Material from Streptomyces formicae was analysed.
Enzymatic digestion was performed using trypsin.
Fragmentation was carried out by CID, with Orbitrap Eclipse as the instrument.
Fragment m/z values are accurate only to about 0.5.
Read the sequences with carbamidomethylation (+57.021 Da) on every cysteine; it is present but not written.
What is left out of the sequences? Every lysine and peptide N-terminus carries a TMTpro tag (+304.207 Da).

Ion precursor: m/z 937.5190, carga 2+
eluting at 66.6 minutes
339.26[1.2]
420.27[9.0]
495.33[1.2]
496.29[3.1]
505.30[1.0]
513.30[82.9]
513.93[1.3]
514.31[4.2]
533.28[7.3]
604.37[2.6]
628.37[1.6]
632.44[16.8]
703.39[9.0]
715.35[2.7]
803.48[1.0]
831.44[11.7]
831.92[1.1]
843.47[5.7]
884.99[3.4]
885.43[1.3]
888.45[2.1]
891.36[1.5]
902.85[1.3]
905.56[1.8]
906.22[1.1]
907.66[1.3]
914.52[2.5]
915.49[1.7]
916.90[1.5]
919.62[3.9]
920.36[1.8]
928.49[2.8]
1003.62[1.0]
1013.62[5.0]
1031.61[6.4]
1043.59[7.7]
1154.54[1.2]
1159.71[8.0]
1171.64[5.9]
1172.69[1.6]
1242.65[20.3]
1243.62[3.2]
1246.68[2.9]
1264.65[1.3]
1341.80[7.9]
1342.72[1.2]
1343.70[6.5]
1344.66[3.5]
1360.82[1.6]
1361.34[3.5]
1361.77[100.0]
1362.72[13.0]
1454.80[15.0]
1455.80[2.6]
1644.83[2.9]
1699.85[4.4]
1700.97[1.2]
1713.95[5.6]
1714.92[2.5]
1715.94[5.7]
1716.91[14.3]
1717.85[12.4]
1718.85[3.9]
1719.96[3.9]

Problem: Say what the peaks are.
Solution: 513.30: y4+, 628.37: y5+, 715.35: y6+, 843.47: y7+, 1043.59: y9+, 1171.64: y10+, 1242.65: y11+, 1341.80: y12+, 1454.80: y13+, 420.27: b1+, 533.28: b2+, 632.44: b3+, 703.39: b4+, 831.44: b5+, 1031.61: b7+, 1159.71: b8+, 1246.68: b9+, 1361.77: b10+, 1699.85: b13+, 495.33: y4-H2O+, 496.29: y4-NH3+, 914.52: b6-H2O+, 1013.62: b7-H2O+, 1343.70: b10-H2O+, 505.30: a2+, 604.37: a3+, 928.49: parent-H2O++, 1172.69: y10+ isotope, 1243.62: y11+ isotope, 1342.72: y12+ isotope, 1362.72: b10+ isotope, 1455.80: y13+ isotope, 1700.97: b13+ isotope

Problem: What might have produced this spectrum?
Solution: DLVAQTVQSDPQLR, probability 99%

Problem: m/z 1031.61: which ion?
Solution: Assignment for m/z 1031.61: b7+, i.e. the first 7 residues (DLVAQTV), charge 1+.